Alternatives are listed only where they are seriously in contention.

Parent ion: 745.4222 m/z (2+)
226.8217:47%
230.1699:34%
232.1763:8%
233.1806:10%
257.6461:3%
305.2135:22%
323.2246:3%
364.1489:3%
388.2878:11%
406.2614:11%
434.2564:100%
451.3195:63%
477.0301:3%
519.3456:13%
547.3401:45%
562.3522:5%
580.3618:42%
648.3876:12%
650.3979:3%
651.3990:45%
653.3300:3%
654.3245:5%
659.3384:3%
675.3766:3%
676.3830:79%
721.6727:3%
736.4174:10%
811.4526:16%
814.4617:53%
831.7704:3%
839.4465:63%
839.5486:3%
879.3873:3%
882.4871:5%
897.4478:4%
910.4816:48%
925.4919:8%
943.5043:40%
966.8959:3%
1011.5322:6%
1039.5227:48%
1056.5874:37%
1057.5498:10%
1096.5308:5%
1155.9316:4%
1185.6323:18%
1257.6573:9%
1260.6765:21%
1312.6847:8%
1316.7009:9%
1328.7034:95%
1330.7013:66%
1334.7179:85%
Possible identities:
1. (tmtpro)-EIEYAEK(tmtpro) (prob. 99%)
Modified residues: a TMTpro tag on the N-terminus and a TMTpro tag on K7
Formula: C55[13C]14H110N10[15N]4O21
Calculated mass: 1488.8321 Da
Share of listed intensity explained: 61%
Backbone bonds with an ion: 6 of 6
Source protein: Putative pyruvate, phosphate dikinase regulatory protein (Bd1093, Q6MNY2)
Location: 234-240
Precursor neutral mass: 1488.830 Da
Annotated peaks: 451.32 y1 | 580.36 y2 | 651.40 y3 | 814.46 y4 | 943.50 y5 | 1056.59 y6 | 434.26 b1 | 547.34 b2 | 676.38 b3 | 839.45 b4 | 910.48 b5 | 1039.52 b6 | 562.35 y2-H2O | 925.49 y5-H2O | 406.26 a1 | 519.35 a2 | 648.39 a3 | 811.45 a4 | 882.49 a5 | 1011.53 a6 | 736.42 parent-H2O^2 | 364.15 int EYA | 305.21 intact tag

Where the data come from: Source species: Bdellovibrio bacteriovorus HD100. Sample details: strain: HD100 and K-12 MG1655; material: cell pellet; genotype: wild type; medium: Ca/HEPES buffer. Proteins were digested with trypsin. Source instrument: Orbitrap Fusion Lumos.